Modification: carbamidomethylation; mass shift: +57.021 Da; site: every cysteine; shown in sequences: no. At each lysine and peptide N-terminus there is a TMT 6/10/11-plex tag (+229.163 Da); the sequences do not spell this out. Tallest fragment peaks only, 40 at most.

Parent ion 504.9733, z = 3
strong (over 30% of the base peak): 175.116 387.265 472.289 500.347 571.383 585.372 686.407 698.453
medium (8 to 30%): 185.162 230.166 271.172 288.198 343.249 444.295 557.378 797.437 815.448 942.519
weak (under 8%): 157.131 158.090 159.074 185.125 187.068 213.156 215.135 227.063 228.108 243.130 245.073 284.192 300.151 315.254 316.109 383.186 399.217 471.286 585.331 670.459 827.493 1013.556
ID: IELLEDALVLR [99%]
Monoisotopic mass: 1511.9126 Da; Matched intensity: 98%; Taxon: Mus musculus; Order not shown by the fragments: none
Peak annotations: 175.116 (y(1)); 288.198 (y(2)); 387.265 (y(3)); 500.347 (y(4)); 571.383 (y(5)); 686.407 (y(6)); 815.448 (y(7)); 343.249 (b(1)); 472.289 (b(2)); 585.372 (b(3)); 698.453 (b(4)); 827.493 (b(5)); 942.519 (b(6)); 1013.556 (b(7)); 158.090 (y(1)-17); 271.172 (y(2)-17); 797.437 (y(7)-18); 315.254 (a(1)); 444.295 (a(2)); 557.378 (a(3)); 670.459 (a(4)); 157.131 (int AL-28); 159.074 (int DA-28); 185.125 (int AL); 185.162 (int LV-28); 187.068 (int DA); 213.156 (int LV); 215.135 (int EL-28); 227.063 (int ED-18); 243.130 (int EL); 245.073 (int ED); 284.192 (int ALV); 300.151 (int DAL); 316.109 (int EDA); 399.217 (int DALV); 230.166 (cleaved tag)

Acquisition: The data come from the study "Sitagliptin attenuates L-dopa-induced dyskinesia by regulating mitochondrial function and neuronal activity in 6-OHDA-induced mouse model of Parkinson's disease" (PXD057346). Taxonomy: Mus musculus. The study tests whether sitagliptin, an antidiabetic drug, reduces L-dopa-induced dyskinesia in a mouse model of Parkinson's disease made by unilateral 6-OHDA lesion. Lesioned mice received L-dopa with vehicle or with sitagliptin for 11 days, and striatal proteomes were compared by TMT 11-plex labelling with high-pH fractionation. Sample conditions: run type: fraction series; material: striatum; mixed conditions: vehicle + L-dopa and sitagliptin + L-dopa; fraction: fraction 07. Enzyme: trypsin. Fragmentation: HCD; instrument: Orbitrap Exploris 240.